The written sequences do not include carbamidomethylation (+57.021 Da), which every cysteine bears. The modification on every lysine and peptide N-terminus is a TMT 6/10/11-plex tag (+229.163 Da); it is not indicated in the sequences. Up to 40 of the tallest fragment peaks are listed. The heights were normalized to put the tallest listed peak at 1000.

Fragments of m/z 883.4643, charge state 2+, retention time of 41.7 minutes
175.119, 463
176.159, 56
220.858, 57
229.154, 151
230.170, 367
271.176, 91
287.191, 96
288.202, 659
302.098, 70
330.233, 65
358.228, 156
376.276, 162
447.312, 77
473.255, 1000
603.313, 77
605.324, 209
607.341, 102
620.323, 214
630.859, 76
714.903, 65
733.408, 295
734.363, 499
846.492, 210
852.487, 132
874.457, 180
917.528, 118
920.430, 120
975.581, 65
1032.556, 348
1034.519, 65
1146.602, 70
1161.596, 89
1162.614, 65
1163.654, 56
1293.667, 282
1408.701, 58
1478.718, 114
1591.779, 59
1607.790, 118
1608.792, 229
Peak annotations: 175.119 is y1, 230.170 is intact tag, 271.176 is y2-17, 287.191 is b1, 288.202 is y2, 330.233 is a2, 358.228 is b2, 473.255 is b3, 605.324 is y5, 620.323 is b4, 733.408 is b5, 734.363 is y6, 846.492 is b6, 874.457 is parent-18^2, 917.528 is b7, 920.430 is y8, 1032.556 is b8, 1146.602 is y10, 1161.596 is b9, 1293.667 is y11, 1408.701 is y12, 1478.718 is b12
Sequences that fit:
  GADFILADESTEIR | 0.99
Modified residues: only the fixed ones
Chemical formula: C74[13C]4H125N18[15N]O27
Calculated monoisotopic mass: 1764.9097 Da
Share of listed intensity explained: 77%
Precursor neutral mass: 1764.914 Da
Residues whose order the peaks leave open: S10-E12

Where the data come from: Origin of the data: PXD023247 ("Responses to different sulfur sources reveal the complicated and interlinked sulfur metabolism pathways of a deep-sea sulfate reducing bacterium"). The biological material was derived from Oceanidesulfovibrio marinus. Sample conditions: run type: fraction series; strain: CS1; material: cells. Cleaved with trypsin. MS2 spectra: HCD, acquired on Q Exactive Plus.